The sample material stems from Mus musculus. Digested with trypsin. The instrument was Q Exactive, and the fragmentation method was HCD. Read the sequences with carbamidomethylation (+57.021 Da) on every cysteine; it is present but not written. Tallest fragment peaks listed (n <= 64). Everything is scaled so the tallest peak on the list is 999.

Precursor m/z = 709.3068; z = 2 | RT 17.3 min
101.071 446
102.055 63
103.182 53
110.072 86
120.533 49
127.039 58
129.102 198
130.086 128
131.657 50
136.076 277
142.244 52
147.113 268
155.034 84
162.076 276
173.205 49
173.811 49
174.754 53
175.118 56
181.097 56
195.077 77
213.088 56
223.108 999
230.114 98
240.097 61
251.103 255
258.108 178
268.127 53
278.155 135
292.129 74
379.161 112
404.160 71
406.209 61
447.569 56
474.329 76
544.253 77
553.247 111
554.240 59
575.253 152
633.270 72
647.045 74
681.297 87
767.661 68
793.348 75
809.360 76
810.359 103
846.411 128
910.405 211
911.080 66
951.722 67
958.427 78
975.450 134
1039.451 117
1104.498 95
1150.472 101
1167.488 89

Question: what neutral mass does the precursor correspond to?
Computed: 1416.599 Da. Method: (m/z − 1.00728) × 2.

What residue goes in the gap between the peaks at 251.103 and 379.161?
The step is 128.058; glutamine (Q) has residue mass 128.059 and matches it.

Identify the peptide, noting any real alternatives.
- SYQETQQM[Oxidation]QMK (firm, 98%)

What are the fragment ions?
Imm-Q 101.071 | Imm-E 102.055 | y1-H2O 129.102 | y1-NH3 130.086 | Imm-Y 136.076 | y1 147.113 | a2 223.108 | internal TQ 230.114 | internal QE-H2O 240.097 | b2 251.103 | internal QE 258.108 | y2 278.155 | internal YQ 292.129 | b3 379.161 | internal QQM[Oxidation] 404.160 | y3 406.209 | y4 553.247 | y9-H2O++ 575.253 | y5 681.297 | y6 809.360 | y7-CH4SO 846.411 | y7 910.405 | y8-CH4SO 975.450 | y8 1039.451 | y9-NH3 1150.472

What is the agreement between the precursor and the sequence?
By calculation the m/z is 709.3080, which means an error of -1.6 ppm.

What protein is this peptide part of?
Kinectin (Ktn1, Q61595), residues 400 to 410.

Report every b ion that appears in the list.
b2 and b3.